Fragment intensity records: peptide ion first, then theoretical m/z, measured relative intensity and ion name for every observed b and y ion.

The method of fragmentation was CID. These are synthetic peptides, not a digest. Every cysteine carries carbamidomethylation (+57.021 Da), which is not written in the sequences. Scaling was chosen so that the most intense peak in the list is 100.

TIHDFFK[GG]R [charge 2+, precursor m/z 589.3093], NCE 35
352.198 5 b(3)
417.257 2 y(2)
467.225 3 b(4)
482.243 100 y(6)^2+
538.785 3 y(7)^2+
564.325 5 y(3)
614.293 1 b(5)
711.394 9 y(4)
761.362 1 b(6)
826.421 15 y(5)
963.480 6 y(6)
1003.500 2 b(7)

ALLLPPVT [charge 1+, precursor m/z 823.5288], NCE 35
298.213 1 b(3)
316.187 4 y(3)
411.297 1 b(4)
413.239 100 y(4)
508.349 2 b(5)
526.324 10 y(5)
605.402 2 b(6)
639.408 2 y(6)
704.471 38 b(7)

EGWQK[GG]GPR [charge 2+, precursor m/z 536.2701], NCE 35
175.119 6 y(1)
187.071 6 b(2)
272.172 27 y(2)
329.193 100 y(3)
350.198 10 y(5)^2+
372.177 8 b(5)^2+
373.151 5 b(3)
400.688 1 b(6)^2+
443.238 35 y(6)^2+
471.749 20 y(7)^2+
501.209 9 b(4)
571.331 43 y(4)
699.390 18 y(5)
743.347 18 b(5)
800.369 8 b(6)
897.421 3 b(7)

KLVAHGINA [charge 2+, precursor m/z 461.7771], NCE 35
204.098 29 y(2)
206.650 3 b(4)^2+
242.186 4 b(2)
303.690 2 b(6)^2+
317.182 3 y(3)
341.255 13 b(3)
360.232 12 b(7)^2+
374.203 10 y(4)
397.730 2 y(8)^2+
412.292 19 b(4)
417.253 100 b(8)^2+
511.262 20 y(5)
549.351 34 b(5)
582.299 26 y(6)
606.372 6 b(6)
681.368 26 y(7)
719.456 55 b(7)
794.452 31 y(8)

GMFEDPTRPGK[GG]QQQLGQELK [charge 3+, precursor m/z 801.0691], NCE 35
260.197 2 y(2)
336.138 5 b(3)
389.239 3 y(3)
465.180 3 b(4)
467.708 1 b(8)^2+
516.234 1 b(9)^2+
517.298 1 y(4)
536.293 1 y(9)^2+
544.745 2 b(10)^2+
574.320 9 y(5)
580.207 8 b(5)
657.362 3 y(10)^2+
665.814 5 b(11)^2+
677.260 3 b(6)
687.404 10 y(6)
729.843 5 b(12)^2+
734.399 27 y(12)^2+
778.308 5 b(7)
812.450 12 y(13)^2+
815.462 6 y(7)
857.902 2 b(14)^2+
862.974 7 y(14)^2+
911.500 100 y(15)^2+
914.444 7 b(15)^2+
934.409 28 b(8)
942.955 2 b(16)^2+
943.521 7 y(8)
969.014 40 y(16)^2+
1006.984 2 b(17)^2+
1033.535 21 y(17)^2+
1071.579 18 y(9)
1088.483 3 b(10)
1107.069 37 y(18)^2+
1128.047 8 b(19)^2+

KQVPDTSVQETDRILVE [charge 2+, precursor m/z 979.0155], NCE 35
356.229 9 b(3)
453.282 3 b(4)
473.297 5 y(4)
487.761 3 y(8)^2+
568.309 8 b(5)
607.307 1 b(11)^2+
629.398 19 y(5)
644.841 1 y(11)^2+
664.820 3 b(12)^2+
669.357 3 b(6)
695.365 3 y(12)^2+
742.871 5 b(13)^2+
744.425 9 y(6)
756.389 3 b(7)
799.413 6 b(14)^2+
801.404 5 y(14)^2+
845.473 9 y(7)
850.939 9 y(15)^2+
855.457 24 b(8)
905.489 100 b(16)^2+
914.968 24 y(16)^2+
1102.574 6 y(9)
1112.558 3 b(10)
1201.642 5 y(10)
1288.674 5 y(11)
1328.633 12 b(12)
1389.722 23 y(12)
1504.749 3 y(13)
1601.802 56 y(14)
1700.870 10 y(15)
1828.929 3 y(16)

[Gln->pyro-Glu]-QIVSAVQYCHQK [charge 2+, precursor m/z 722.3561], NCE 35
275.171 6 y(2)
324.192 29 b(3)
411.224 10 b(4)
412.230 16 y(3)
432.195 3 y(6)^2+
482.261 40 b(5)
517.248 15 y(8)^2+
560.764 67 y(9)^2+
572.261 37 y(4)
581.329 20 b(6)
610.298 31 y(10)^2+
709.388 2 b(7)
735.324 65 y(5)
863.383 100 y(6)
872.451 12 b(8)
962.451 64 y(7)
1033.488 19 y(8)
1120.520 18 y(9)
1169.541 16 b(10)
1297.599 11 b(11)

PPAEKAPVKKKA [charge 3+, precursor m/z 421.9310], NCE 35
195.113 1 b(2)
218.150 6 y(2)
266.150 1 b(3)
297.666 13 b(6)^2+
335.734 52 y(6)^2+
346.245 7 y(3)
371.253 16 y(7)^2+
395.193 13 b(4)
435.300 6 y(8)^2+
459.774 9 b(9)^2+
474.340 7 y(4)
499.821 4 y(9)^2+
523.287 19 b(5)
535.340 21 y(10)^2+
573.408 4 y(5)
583.866 100 y(11)^2+
587.869 6 b(11)^2+
594.325 10 b(6)
670.461 18 y(6)
741.498 3 y(7)

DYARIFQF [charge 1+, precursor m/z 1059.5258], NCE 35
506.236 4 b(4)
619.320 1 b(5)
710.398 2 y(5)
766.388 3 b(6)
781.436 4 y(6)
894.447 15 b(7)
944.499 100 y(7)